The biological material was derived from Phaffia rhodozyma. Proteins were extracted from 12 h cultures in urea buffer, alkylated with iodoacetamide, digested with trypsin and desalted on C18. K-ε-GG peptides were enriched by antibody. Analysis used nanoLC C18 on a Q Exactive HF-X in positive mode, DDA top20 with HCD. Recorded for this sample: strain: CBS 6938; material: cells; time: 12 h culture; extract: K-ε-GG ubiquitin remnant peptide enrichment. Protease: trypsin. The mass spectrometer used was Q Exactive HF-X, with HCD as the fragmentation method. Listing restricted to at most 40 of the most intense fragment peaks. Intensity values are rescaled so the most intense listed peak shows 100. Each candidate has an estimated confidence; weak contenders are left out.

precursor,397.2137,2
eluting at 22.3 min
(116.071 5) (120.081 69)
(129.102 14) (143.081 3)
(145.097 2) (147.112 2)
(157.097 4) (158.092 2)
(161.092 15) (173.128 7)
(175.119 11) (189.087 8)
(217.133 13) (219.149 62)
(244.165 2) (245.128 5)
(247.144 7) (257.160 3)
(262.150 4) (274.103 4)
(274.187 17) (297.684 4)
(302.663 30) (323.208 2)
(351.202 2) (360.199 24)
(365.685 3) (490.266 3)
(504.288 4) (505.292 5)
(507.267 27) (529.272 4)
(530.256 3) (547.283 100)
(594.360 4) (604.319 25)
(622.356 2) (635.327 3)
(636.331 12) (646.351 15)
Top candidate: FVGSEVR, probability 0.99
Modified residues: none | Calculated monoisotopic mass: 792.4130 Da | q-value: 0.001 | Protein match: mitochondrial processing peptidase (A0A0F7SIP6) | Taxon: Phaffia rhodozyma
Assignments: 547.283 is y5, 120.081 is immonium F, 219.149 is a2, 274.187 is y2, 646.351 is y6, 129.102 is internal VG-CO, 175.119 is y1, 247.144 is b2, 274.103 is internal GSE, 529.272 is y5-H2O, 157.097 is internal VG, 257.160 is y2-NH3, 530.256 is y5-NH3, 490.266 is y4, 158.092 is y1-NH3